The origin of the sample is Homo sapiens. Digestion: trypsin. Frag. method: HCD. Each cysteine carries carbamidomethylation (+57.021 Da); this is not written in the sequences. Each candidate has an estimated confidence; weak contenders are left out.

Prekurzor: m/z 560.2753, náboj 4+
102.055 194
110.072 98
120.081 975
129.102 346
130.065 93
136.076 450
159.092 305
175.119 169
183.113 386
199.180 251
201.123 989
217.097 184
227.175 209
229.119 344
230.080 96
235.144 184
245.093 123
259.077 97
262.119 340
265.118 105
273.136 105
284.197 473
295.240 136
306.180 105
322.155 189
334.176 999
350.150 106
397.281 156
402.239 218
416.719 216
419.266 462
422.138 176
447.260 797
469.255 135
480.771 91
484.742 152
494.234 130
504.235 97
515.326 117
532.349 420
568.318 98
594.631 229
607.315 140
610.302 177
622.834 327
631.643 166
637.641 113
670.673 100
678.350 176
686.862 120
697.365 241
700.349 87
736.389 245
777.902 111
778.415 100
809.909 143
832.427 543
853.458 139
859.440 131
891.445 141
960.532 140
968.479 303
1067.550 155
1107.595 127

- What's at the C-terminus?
  R = arginine.

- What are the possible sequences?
  1) EVVEYM[+15.9949]VQHFKPQIFGDR - 0.90

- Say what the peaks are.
  102.055  a1+
110.072  Imm-H
120.081  Imm-F
136.076  Imm-Y
175.119  y1+
201.123  a2+
229.119  b2+
416.719  y7++
480.771  y8++
494.234  y4+
594.631  y14+++
607.315  y5+
622.834  y10++
637.641  y15+++
670.673  y16+++
678.350  y11-NH3++
686.862  y11++
736.389  y12++
809.909  y13++
832.427  y7+
859.440  y14-CH4SO++
891.445  y14++
960.532  y8+
1107.595  y9+